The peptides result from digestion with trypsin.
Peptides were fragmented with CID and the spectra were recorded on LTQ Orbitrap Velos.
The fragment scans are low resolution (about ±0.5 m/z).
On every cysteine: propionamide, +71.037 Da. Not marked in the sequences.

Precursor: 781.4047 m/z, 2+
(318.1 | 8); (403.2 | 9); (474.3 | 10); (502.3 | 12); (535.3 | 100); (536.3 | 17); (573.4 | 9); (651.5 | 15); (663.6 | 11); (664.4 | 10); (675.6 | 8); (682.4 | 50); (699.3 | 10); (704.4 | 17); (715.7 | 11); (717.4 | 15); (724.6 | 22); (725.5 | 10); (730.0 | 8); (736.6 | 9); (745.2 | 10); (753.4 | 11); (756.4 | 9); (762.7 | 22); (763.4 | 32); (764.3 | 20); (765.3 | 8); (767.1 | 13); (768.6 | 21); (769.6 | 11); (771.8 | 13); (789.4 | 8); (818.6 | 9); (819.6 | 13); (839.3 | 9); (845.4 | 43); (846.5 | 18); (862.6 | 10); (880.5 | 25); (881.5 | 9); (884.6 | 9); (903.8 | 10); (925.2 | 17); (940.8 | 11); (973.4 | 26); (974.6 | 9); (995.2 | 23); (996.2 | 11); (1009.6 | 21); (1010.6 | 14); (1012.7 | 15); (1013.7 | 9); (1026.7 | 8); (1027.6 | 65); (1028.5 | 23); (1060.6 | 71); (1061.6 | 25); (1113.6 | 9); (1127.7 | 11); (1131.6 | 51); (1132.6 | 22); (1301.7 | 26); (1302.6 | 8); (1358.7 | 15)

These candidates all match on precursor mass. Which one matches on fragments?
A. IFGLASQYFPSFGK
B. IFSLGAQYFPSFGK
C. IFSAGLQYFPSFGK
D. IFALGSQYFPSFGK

It is A, IFGLASQYFPSFGK. How many b and y ions does each candidate match? 15 for A, 11 for B, 11 for C and 13 for D.

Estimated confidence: 99%
Ion assignments: 318.1 b3, 403.2 a4, 474.3 a5, 502.3 b5, 535.3 y5, 536.3 y5 13C, 651.5 y12^2, 682.4 y6, 717.4 b7, 845.4 y7, 846.5 y7 13C, 862.6 b8-H2O, 880.5 b8, 881.5 b8 13C, 973.4 y8, 974.6 y8 13C, 1009.6 b9-H2O, 1027.6 b9, 1028.5 b9 13C, 1060.6 y9, 1061.6 y9 13C, 1131.6 y10, 1132.6 y10 13C, 1301.7 y12, 1302.6 y12 13C, 1358.7 b12